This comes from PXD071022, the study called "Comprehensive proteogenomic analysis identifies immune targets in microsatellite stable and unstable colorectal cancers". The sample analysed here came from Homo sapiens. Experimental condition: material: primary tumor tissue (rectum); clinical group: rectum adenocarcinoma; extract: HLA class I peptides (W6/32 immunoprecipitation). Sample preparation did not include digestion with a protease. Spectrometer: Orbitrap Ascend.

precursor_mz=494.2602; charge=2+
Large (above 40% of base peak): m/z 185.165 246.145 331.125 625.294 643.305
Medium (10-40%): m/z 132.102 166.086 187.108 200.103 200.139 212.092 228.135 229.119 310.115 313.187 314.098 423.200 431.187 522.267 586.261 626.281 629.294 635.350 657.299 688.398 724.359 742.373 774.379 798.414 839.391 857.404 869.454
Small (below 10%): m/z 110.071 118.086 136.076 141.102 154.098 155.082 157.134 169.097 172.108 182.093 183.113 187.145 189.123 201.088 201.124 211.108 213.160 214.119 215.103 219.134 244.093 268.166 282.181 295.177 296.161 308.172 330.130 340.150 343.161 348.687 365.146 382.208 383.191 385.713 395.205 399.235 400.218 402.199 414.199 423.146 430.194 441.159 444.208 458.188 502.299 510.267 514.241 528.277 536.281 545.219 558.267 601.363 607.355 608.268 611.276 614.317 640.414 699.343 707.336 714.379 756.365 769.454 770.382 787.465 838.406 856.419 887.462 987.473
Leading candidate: QAISQDVNL (99%)
Modifications: none | Calculated monoisotopic mass: 986.5033 Da | Cleavages seen: 7 of 8 | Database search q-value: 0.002 | Organism: Homo sapiens | Observed mass: 986.506 Da
Annotation: 132.102 = y(1), 172.108 = a(2), 182.093 = b(2)-H2O, 200.103 = b(2), 228.135 = y(2)-H2O, 229.119 = y(2)-NH3, 246.145 = y(2), 295.177 = b(3)-H2O, 296.161 = b(3)-NH3, 313.187 = b(3), 331.125 = internal SQD, 343.161 = internal QDV, 382.208 = b(4)-H2O, 383.191 = b(4)-NH3, 400.218 = b(4), 430.194 = internal SQDV, 444.208 = internal ISQD, 510.267 = b(5)-H2O, 528.277 = b(5), 625.294 = b(6)-H2O, 626.281 = b(6)-NH3, 643.305 = b(6), 714.379 = a(7), 724.359 = b(7)-H2O, 742.373 = b(7), 838.406 = b(8)-H2O, 839.391 = b(8)-NH3, 856.419 = b(8)
Probable second peptide in the scan: VIDGHIYAV, 2+, precursor 493.77. Ions: 118.086 = y(1), 189.123 = y(2), 213.160 = b(2), 522.267 = b(5), 635.350 = b(6), 774.379 = y(7), 798.414 = b(7), 869.454 = b(8), 887.462 = y(8)